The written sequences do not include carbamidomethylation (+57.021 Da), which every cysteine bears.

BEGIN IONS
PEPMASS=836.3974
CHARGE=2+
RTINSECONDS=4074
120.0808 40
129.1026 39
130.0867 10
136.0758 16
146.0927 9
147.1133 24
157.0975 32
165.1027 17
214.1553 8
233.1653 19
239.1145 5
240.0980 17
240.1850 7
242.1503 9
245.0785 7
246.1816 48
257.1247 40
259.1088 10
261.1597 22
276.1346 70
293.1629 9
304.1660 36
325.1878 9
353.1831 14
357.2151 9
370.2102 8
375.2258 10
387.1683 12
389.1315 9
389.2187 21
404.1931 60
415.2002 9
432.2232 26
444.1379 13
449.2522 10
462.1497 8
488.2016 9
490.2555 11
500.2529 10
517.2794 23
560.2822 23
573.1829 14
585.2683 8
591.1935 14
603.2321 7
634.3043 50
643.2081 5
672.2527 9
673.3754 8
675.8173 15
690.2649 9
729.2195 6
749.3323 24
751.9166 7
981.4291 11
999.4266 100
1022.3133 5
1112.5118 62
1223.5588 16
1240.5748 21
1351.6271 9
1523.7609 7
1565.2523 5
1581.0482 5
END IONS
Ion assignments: 120.0808 is F immonium | 129.1026 is a1 | 130.0867 is y1-NH3 | 136.0758 is Y immonium | 147.1133 is y1 | 157.0975 is b1 | 214.1553 is internal QI-CO | 242.1503 is internal QI | 245.0785 is internal DE | 246.1816 is y2 | 257.1247 is internal QQ | 276.1346 is internal FQ | 304.1660 is b2 | 357.2151 is y3-H2O | 370.2102 is internal QQI | 375.2258 is y3 | 389.1315 is internal GSDE | 404.1931 is internal FQQ | 415.2002 is b3-NH3 | 432.2232 is b3 | 490.2555 is y4 | 517.2794 is internal FQQI | 560.2822 is b4 | 634.3043 is y6 | 675.8173 is y12-H2O^2+ | 749.3323 is y7 | 999.4266 is y9 | 1112.5118 is y10 | 1240.5748 is y11
Suggested sequence: [Carbamyl]-LFQQIYSDGSDEVK
Probability: 99%
Alternative assignments: none
PTMs: carbamylation on the N-terminus
Formula: C73H110N18O27
Calculated mass: 1670.7788 Da
Error: +0.9 ppm
Matched intensity: 69%
Cleavages seen: 11 of 13
Protein's organism: Homo sapiens
Measured neutral mass: 1670.780 Da
Order not shown by the fragments: Y6-S7, G9-S10

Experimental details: The specimen is from Homo sapiens. Sample conditions: clinical group: histologically normal; time: adult; material: monocytes; extract: basic reversed-phase peptide fractionation; method: basic reversed-phase fractionation, LTQ Orbitrap Elite; fraction: 15. Digest: trypsin. Spectra were acquired by HCD fragmentation.